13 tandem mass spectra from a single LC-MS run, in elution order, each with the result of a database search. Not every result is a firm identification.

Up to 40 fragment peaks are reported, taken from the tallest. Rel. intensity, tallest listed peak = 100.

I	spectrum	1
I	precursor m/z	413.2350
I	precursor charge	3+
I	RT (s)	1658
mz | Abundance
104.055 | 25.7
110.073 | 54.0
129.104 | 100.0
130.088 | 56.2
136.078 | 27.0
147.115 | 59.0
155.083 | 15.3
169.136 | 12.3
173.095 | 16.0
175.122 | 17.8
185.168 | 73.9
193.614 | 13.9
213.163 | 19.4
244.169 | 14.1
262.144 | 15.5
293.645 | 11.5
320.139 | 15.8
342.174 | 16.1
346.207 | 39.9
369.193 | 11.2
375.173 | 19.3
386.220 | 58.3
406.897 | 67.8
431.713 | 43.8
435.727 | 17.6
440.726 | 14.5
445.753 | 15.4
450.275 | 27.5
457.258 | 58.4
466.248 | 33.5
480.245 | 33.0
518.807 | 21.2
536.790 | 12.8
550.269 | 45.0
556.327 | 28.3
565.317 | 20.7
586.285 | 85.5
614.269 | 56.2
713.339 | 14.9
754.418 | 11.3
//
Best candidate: EAHGSERLPIK via the M+1 peak
Assignment confidence: 0.70
Fragment assignments: 110.073 imm H, 130.088 y1-NH3+, 147.115 y1+, 173.095 a2+, 320.139 b3-H2O+, 375.173 b7-H2O++, 406.897 prec-H2O+++, 431.713 b8-H2O++, 440.726 b8++, 450.275 y8++, 480.245 b9-H2O++, 518.807 y9++, 536.790 b10-H2O++

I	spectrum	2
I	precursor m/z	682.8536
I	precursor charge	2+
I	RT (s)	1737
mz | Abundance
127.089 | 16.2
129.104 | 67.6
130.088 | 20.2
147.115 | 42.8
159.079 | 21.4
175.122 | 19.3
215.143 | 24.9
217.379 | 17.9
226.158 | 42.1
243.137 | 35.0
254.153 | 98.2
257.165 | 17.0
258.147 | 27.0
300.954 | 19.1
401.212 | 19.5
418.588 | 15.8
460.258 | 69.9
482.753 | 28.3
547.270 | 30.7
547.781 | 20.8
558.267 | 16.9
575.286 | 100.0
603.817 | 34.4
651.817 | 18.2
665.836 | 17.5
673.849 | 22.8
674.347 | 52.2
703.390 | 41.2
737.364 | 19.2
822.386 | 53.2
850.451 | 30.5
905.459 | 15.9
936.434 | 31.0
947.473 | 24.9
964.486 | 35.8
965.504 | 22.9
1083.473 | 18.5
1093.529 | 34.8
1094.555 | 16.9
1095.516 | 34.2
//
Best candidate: GTLENFKN[Deamidated]GQQK
Assignment confidence: 0.99
Chemical formula: C58H93N17O21
Error: +14.2 ppm
Protein's organism: Brochothrix thermosphacta
Fragment assignments: 129.104 y1-H2O+, 130.088 y1-NH3+, 147.115 y1+, 159.079 b2+, 215.143 int(TL), 243.137 int(LE), 254.153 b3-H2O+, 257.165 y2-H2O+, 258.147 y2-NH3+, 401.212 b4+, 460.258 y4+, 482.753 y8++, 547.270 y9++, 575.286 y5+, 603.817 y10++, 673.849 prec-H2O++, 674.347 prec-NH3++, 703.390 y6+, 850.451 y7+, 905.459 b8+, 947.473 y8-NH3+, 964.486 y8+, 1093.529 y9+

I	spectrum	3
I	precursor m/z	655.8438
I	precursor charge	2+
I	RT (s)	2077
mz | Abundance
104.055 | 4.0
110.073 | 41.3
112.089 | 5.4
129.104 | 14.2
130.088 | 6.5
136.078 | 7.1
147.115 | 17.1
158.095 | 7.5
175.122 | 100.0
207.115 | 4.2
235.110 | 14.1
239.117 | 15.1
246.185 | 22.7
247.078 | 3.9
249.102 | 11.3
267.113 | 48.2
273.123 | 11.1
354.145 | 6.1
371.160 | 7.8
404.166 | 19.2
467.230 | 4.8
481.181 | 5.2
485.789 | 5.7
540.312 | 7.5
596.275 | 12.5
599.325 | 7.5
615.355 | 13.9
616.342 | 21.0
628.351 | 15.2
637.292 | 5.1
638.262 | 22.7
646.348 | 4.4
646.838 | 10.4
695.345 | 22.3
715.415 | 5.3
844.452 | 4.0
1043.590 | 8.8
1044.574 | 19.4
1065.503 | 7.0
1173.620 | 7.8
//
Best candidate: HESLEVPASN[Deamidated]VK
Assignment confidence: 0.95
Chemical formula: C56H91N15O21
Error: +16.5 ppm
Protein's organism: Brochothrix thermosphacta
Fragment assignments: 110.073 imm H, 129.104 y1-H2O+, 130.088 y1-NH3+, 147.115 y1+, 239.117 a2+, 246.185 y2+, 249.102 b2-H2O+, 267.113 b2+, 354.145 b3+, 371.160 int(PASN[Deamidated]), 467.230 b4+, 596.275 b5+, 616.342 y6+, 646.838 prec-H2O++, 695.345 b6+, 715.415 y7+, 844.452 y8+, 1044.574 y10+, 1065.503 b10+, 1173.620 y11+

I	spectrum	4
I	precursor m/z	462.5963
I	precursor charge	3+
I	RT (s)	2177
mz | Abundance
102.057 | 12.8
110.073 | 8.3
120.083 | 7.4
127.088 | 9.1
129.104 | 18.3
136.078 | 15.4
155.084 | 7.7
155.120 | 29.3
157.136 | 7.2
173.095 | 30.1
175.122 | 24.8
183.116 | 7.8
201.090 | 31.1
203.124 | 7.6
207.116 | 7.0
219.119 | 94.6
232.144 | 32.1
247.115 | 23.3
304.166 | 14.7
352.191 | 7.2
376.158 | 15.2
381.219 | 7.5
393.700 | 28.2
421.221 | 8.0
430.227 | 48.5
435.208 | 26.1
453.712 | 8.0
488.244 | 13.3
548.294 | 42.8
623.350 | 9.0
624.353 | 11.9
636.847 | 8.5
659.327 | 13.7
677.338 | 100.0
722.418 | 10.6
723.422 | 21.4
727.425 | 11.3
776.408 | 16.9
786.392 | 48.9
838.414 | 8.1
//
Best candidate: IALIHYADGEKR
Assignment confidence: 0.50
Fragment assignments: 110.073 imm H, 136.078 imm Y, 157.136 a2+, 175.122 y1+, 488.244 y8++, 636.847 y11++, 838.414 y7+

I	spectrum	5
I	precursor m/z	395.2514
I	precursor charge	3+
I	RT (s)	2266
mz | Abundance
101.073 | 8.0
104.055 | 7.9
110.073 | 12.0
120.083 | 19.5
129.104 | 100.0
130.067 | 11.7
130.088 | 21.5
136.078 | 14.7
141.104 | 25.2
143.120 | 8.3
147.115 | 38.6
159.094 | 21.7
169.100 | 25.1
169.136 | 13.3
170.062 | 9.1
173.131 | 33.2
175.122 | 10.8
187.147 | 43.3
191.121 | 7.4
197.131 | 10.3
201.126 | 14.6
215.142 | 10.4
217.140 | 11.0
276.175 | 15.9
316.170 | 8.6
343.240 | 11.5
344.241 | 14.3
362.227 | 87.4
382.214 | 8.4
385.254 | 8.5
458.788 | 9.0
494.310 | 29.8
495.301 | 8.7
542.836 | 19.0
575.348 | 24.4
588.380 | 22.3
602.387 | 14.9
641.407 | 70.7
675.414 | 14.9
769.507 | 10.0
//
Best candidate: VPAFKPGK[Formyl]ALK
Assignment confidence: 0.85
Chemical formula: C57H94N14O13
Error: +16.8 ppm
Fragment assignments: 120.083 imm F, 129.104 y1-H2O+, 130.088 y1-NH3+, 147.115 y1+, 169.136 a2+, 197.131 b2+, 316.170 int(PAF), 362.227 y10+++, 382.214 int(PGK[Formyl]A), 385.254 y7++, 458.788 y8++, 494.310 y9++, 495.301 int(PGK[Formyl]AL), 542.836 y10++, 641.407 y6+, 769.507 y7+

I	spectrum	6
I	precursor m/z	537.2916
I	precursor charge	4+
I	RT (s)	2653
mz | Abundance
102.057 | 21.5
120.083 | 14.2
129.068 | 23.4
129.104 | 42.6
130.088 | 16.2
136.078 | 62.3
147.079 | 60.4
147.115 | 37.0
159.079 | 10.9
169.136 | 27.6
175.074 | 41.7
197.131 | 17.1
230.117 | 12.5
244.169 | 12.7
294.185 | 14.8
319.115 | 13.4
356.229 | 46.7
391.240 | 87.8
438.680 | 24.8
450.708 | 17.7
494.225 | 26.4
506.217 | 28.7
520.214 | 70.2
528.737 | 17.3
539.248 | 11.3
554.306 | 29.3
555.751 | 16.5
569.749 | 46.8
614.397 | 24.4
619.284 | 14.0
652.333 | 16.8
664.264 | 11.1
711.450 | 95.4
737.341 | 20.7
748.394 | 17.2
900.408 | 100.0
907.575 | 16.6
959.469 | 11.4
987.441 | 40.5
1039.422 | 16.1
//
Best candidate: GM[Oxidation]HGHGAPDYVVPVPPGTIVK via the M+2 peak
Assignment confidence: 0.80
Fragment assignments: 129.104 y1-H2O+, 130.088 y1-NH3+, 136.078 imm Y, 147.115 y1+, 294.185 int(PVP), 356.229 y7++, 391.240 int(PVPP), 438.680 b9++, 520.214 b10++, 569.749 b11++, 614.397 y6+, 619.284 b12++, 711.450 y7+, 907.575 y9+, 1039.422 b10+

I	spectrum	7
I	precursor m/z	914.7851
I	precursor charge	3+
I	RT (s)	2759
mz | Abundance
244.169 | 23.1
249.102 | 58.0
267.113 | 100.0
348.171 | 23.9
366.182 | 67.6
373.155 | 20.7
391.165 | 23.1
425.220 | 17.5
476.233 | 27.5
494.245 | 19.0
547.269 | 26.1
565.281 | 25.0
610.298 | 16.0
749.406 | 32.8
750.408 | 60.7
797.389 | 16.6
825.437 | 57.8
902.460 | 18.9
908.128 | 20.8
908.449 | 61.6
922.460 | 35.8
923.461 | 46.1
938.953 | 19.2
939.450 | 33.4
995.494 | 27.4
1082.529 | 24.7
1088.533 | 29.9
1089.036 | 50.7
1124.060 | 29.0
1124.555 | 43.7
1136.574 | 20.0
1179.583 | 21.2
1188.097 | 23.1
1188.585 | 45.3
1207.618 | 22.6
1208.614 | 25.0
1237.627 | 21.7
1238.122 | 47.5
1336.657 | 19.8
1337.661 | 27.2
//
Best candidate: EHVQAWLTEQGLEHGEVSSYSTPR via the M+2 peak
Assignment confidence: 0.90
Chemical formula: C119H178N34O41
Protein's organism: Brochothrix thermosphacta
Fragment assignments: 249.102 b2-H2O+, 267.113 b2+, 348.171 b3-H2O+, 366.182 b3+, 476.233 b4-H2O+, 494.245 b4+, 547.269 b5-H2O+, 565.281 b5+, 610.298 y11++, 797.389 y7+, 908.449 prec-NH3+++, 938.953 y17++, 939.450 y17++ iso1, 995.494 y18++, 1082.529 y10+, 1088.533 y19++, 1089.036 y19++ iso1, 1124.060 y20++, 1124.555 y20++ iso1, 1237.627 y22++, 1238.122 y22++ iso1

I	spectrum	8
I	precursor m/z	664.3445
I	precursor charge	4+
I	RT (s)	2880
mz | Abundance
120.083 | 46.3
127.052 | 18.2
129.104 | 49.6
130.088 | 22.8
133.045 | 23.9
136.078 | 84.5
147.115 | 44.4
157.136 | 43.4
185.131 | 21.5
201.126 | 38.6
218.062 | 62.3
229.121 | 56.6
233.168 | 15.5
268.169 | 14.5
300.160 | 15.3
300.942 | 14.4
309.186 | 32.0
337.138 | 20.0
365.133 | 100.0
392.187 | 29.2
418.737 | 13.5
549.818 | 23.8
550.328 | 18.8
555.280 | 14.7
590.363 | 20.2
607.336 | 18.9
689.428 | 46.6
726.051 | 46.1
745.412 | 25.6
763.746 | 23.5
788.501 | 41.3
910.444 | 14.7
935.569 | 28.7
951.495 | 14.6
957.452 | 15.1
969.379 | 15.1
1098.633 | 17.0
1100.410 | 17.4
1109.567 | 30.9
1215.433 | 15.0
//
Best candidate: C[Carbamidomethyl]GFIGC[Carbamidomethyl]INNKPVAISADDKAVFEK via the M+1 peak
Assignment confidence: 0.85
Chemical formula: C116H185N31O36S2
Protein's organism: Brochothrix thermosphacta
Fragment assignments: 120.083 imm F, 129.104 y1-H2O+, 130.088 y1-NH3+, 133.045 a1+, 147.115 y1+, 157.136 int(AI-CO), 185.131 int(AI), 201.126 int(IS), 218.062 b2+, 268.169 int(PVA), 337.138 a3+, 365.133 b3+, 418.737 y7++, 555.280 y10++, 726.051 y20+++, 745.412 y14++, 763.746 y21+++, 951.495 y8+, 1109.567 y10+

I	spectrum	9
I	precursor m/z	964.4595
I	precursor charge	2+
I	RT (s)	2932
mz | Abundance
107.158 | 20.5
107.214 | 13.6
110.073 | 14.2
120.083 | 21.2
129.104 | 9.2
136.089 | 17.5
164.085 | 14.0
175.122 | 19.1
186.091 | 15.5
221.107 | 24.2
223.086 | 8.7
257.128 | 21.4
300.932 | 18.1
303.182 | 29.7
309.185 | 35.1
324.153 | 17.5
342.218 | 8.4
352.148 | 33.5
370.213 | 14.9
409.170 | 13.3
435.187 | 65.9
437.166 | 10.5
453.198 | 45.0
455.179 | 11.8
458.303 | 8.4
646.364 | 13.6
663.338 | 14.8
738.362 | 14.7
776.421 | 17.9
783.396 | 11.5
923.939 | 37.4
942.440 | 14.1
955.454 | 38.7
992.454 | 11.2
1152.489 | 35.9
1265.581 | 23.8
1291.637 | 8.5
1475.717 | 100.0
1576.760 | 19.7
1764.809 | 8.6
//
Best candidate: [Delta:H(2)C(2)]-HGMTPIIC[Carbamidomethyl]C[Carbamidomethyl]GETLEQR
Assignment confidence: 0.90
Error: +15.3 ppm
Protein's organism: Brochothrix thermosphacta
Fragment assignments: 110.073 imm H, 136.089 a1+, 164.085 b1+, 175.122 y1+, 221.107 b2+, 303.182 y2+, 324.153 a3+, 352.148 b3+, 435.187 b4-H2O+, 453.198 b4+, 646.364 y5+, 663.338 b6+, 738.362 y12++, 776.421 b7+, 955.454 prec-H2O++, 992.454 y8+, 1152.489 y9+, 1265.581 y10+, 1475.717 y12+, 1576.760 y13+, 1764.809 y15+

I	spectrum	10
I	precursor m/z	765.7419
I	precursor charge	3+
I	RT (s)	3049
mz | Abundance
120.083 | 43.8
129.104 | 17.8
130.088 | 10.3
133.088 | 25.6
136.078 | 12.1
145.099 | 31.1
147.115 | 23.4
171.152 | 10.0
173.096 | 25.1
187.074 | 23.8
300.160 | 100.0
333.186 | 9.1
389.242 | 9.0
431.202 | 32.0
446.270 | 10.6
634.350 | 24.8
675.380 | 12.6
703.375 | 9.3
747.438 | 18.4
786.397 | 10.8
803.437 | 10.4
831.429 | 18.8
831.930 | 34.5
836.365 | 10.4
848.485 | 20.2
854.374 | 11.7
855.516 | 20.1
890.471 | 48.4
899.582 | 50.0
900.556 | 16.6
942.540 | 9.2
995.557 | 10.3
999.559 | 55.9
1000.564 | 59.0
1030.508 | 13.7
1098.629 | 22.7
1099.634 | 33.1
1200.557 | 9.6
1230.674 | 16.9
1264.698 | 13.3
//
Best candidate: TAFTNSGHTLPATFTLTSAEVK via the M+1 peak
Assignment confidence: 0.90
Chemical formula: C102H160N26O34
Fragment assignments: 120.083 imm F, 129.104 y1-H2O+, 130.088 y1-NH3+, 145.099 a2+, 147.115 y1+, 173.096 b2+, 300.160 int(AEV), 446.270 y4+, 634.350 y6+, 747.438 y7+, 848.485 y8+, 995.557 y9+, 1030.508 b10+, 1264.698 y12+

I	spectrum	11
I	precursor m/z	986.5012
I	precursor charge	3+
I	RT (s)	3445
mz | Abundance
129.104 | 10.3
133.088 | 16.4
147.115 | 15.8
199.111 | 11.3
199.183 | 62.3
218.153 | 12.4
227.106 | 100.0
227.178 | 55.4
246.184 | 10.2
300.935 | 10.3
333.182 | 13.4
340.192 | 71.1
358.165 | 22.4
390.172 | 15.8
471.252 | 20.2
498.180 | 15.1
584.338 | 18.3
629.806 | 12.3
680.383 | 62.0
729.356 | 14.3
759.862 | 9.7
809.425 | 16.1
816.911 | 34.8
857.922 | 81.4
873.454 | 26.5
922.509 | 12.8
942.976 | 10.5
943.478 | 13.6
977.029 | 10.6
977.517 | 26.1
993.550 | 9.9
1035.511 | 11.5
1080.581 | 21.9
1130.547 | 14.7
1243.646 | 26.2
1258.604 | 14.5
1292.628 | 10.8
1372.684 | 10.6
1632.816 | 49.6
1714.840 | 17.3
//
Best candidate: LIIDELNNM[Oxidation]GIPVTNHMSMLDDEVVK via the M+1 peak
Assignment confidence: 0.70
Could also be: LIIDELNN[Deamidated]M[Oxidation]GIPVTNHMSMLDDEVVK, 0.10; LIIDELN[Deamidated]NM[Oxidation]GIPVTNHMSMLDDEVVK, 0.10
Protein's organism: Brochothrix thermosphacta
Fragment assignments for the first candidate: 129.104 y1-H2O+, 147.115 y1+, 199.183 a2+, 227.178 b2+, 246.184 y2+, 358.165 int(IDE), 471.252 int(IIDE), 584.338 b5+, 759.862 y13++, 857.922 y15++, 942.976 y17++, 943.478 y17++ iso1, 1035.511 y9+, 1130.547 y20++, 1714.840 y15+

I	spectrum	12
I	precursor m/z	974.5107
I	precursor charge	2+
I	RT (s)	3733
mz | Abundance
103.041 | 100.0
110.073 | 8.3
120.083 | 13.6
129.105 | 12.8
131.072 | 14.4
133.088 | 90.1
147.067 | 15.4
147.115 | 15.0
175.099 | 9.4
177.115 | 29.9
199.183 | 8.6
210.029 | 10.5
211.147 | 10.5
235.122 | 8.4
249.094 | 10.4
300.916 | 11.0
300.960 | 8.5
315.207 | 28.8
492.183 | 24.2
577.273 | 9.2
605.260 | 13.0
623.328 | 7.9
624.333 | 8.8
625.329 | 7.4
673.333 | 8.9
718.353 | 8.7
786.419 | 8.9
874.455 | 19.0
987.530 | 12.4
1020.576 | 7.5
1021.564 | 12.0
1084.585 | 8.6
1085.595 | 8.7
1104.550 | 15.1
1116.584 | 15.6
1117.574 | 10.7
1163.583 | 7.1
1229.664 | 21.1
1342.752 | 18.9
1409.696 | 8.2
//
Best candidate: M[Oxidation]TQDILLEIGLEEMPAK via the M+1 peak
Assignment confidence: 0.90
Chemical formula: C84H143N19O29S2
Protein's organism: Brochothrix thermosphacta
Fragment assignments: 129.105 y1-H2O+, 147.115 y1+, 249.094 b2+, 315.207 y3+, 492.183 b4+, 718.353 b6+, 874.455 y8+, 987.530 y9+, 1116.584 y10+, 1229.664 y11+, 1342.752 y12+

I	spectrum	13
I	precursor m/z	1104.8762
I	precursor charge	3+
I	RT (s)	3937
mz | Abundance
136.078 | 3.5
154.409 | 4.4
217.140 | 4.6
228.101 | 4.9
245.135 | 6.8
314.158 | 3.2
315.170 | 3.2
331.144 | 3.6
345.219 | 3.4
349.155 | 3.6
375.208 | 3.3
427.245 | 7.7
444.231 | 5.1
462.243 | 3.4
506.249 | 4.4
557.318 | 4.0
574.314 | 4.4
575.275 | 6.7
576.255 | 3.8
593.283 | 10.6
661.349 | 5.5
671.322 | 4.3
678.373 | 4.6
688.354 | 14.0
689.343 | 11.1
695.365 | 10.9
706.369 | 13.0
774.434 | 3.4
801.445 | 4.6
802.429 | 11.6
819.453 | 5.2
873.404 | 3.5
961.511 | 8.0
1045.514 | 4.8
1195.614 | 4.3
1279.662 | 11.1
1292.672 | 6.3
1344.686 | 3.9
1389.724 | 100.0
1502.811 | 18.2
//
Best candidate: GSTYTDEPLAFLLDDSEIKETISPYYMGR via the M+1 peak
Assignment confidence: 0.40
Fragment assignments: 136.078 imm Y, 228.101 b3-H2O+, 873.404 y7+, 1279.662 y22++, 1344.686 y11+

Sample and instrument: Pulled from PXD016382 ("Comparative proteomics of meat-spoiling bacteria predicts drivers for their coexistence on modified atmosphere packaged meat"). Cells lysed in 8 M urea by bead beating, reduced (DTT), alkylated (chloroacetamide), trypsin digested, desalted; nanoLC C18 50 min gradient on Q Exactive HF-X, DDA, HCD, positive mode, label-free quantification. Recorded for this sample: material: bacterial cells; medium: meat simulation medium; time: exponential growth phase. For digestion, trypsin was used. Fragmentation by HCD; spectra measured on Q Exactive HF-X.